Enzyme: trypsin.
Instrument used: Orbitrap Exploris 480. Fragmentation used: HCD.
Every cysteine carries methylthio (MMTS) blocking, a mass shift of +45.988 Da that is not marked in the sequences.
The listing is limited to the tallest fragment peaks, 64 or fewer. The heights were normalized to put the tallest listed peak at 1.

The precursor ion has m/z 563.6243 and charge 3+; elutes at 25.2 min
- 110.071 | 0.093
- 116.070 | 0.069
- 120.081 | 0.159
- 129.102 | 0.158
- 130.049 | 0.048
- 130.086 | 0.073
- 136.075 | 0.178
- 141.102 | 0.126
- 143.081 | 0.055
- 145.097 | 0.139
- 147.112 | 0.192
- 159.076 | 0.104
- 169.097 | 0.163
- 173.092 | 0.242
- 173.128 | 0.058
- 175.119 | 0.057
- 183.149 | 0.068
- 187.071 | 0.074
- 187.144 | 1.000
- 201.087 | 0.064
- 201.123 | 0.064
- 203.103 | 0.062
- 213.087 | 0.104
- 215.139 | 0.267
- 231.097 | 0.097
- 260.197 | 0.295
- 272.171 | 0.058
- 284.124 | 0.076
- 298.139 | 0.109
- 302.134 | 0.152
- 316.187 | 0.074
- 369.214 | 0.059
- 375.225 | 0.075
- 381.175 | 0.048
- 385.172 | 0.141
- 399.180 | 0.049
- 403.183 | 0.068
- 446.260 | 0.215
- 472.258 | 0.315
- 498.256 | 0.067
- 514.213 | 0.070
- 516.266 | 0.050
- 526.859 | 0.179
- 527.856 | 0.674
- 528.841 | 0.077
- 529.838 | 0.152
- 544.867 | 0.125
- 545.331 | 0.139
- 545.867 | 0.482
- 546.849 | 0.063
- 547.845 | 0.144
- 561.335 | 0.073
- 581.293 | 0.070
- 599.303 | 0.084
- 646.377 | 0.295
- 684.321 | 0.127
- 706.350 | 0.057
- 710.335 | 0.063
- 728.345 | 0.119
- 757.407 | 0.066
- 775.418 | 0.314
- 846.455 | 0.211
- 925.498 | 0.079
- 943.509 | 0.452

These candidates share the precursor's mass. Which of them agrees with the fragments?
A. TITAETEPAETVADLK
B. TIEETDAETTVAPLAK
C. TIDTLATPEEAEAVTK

The answer is A. Matched b and y ion counts: 13 for A, 2 for B and 2 for C.

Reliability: almost certain
Fragment assignments: 129.102 [y1-H2O], 130.086 [y1-NH3], 141.102 [internal-PA-CO], 145.097 [internal-TA-CO], 147.112 [y1], 159.076 [internal-AD-CO], 169.097 [internal-PA], 173.092 [internal-TA], 173.128 [internal-TV-CO], 187.071 [internal-AD], 187.144 [a2], 201.087 [internal-AE], 201.123 [internal-TV], 203.103 [internal-ET-CO], 213.087 [internal-ET-H2O], 215.139 [b2], 231.097 [internal-ET], 260.197 [y2], 284.124 [internal-TAE-H2O], 298.139 [internal-EPA], 302.134 [internal-TAE], 316.187 [b3], 369.214 [b4-H2O], 375.225 [y3], 403.183 [internal-TAET], 446.260 [y4], 472.258 [y9(2+)], 498.256 [b5-H2O], 516.266 [b5], 545.331 [y5], 599.303 [b6-H2O], 646.377 [y6], 728.345 [b7-H2O], 757.407 [y7-H2O], 775.418 [y7], 846.455 [y8], 925.498 [y9-H2O], 943.509 [y9]